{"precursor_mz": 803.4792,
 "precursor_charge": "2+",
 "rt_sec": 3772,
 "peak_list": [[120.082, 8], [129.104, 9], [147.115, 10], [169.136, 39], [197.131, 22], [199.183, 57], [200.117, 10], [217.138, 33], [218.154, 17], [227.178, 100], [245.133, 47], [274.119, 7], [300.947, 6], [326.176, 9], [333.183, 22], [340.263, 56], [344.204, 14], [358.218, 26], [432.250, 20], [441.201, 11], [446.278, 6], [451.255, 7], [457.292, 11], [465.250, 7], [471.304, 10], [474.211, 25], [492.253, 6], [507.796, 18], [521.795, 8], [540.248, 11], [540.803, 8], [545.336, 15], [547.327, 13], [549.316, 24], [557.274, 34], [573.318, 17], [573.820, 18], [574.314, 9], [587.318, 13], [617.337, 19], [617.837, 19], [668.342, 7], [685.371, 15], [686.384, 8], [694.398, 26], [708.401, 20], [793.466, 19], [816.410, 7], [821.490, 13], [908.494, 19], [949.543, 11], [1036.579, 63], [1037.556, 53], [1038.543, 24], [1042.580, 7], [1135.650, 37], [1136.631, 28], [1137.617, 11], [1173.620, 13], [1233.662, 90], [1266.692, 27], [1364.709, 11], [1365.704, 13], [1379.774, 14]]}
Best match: LLLMVSQLYIVDAK
Est. probability: 99%
Elemental formula: C75H128N16O20S; Explained intensity: 41%; Bonds covered: 12 of 13; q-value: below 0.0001; Measured neutral mass: 1604.944 Da
Annotation: y1-H2O = 129.10, y1 = 147.12, a2 = 199.18, y2 = 218.15, b2 = 227.18, y3 = 333.18, b3 = 340.26, int LMV = 344.20, int LLM = 358.22, y4 = 432.25, int LLMV = 457.29, b4 = 471.30, int SQLY = 492.25, y5 = 545.34, y6 = 708.40, y7 = 821.49, y8 = 949.54, y9 = 1036.58, y10 = 1135.65, y11 = 1266.69, y12 = 1379.77

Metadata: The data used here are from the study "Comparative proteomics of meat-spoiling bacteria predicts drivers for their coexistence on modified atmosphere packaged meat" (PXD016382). Experimental condition: material: bacterial cells; medium: meat simulation medium; time: exponential growth phase. Digestion protease: trypsin. Recorded with HCD fragmentation (instrument: Q Exactive HF-X).